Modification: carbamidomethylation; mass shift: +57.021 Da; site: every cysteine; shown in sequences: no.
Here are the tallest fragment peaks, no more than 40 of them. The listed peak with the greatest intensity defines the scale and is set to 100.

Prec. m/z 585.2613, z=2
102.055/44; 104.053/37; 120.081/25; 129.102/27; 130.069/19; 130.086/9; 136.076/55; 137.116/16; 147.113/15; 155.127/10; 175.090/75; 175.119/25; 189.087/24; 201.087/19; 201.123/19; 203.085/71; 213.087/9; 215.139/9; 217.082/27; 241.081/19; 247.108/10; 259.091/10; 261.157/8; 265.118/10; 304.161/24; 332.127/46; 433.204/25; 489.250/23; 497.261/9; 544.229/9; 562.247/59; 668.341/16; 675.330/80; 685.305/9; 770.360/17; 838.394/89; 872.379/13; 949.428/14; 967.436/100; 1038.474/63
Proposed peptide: MAQ(+0.98)YLEEER (prob. 99%)
Modified residues: deamidation on Q3
Matched intensity: 72%
Bond coverage: 8 of 8
Protein's organism: Homo sapiens
Measured neutral mass: 1168.508 Da
Interpreted peaks:
| m/z | ion |
|---|---|
| 102.055 | immonium E |
| 104.053 | immonium M |
| 136.076 | immonium Y |
| 175.090 | a2 |
| 175.119 | y1 |
| 201.087 | int. AQ(+0.98) |
| 203.085 | b2 |
| 241.081 | int. EE-H2O |
| 259.091 | int. EE |
| 304.161 | y2 |
| 332.127 | b3 |
| 433.204 | y3 |
| 562.247 | y4 |
| 675.330 | y5 |
| 838.394 | y6 |
| 949.428 | y7-H2O |
| 967.436 | y7 |
| 1038.474 | y8 |

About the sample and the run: Organism: Homo sapiens. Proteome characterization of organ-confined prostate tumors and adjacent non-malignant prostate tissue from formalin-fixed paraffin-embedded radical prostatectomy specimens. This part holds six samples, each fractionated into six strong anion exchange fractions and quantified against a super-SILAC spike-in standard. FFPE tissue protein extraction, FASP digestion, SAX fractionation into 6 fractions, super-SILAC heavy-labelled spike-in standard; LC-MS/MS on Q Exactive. Experimental condition: material: prostate tissue, FFPE radical prostatectomy; extract: whole cell protein extract, FASP digest; method: super-SILAC spike-in, SAX fractionation, Q Exactive. The sample was digested using trypsin. Fragmentation method: HCD.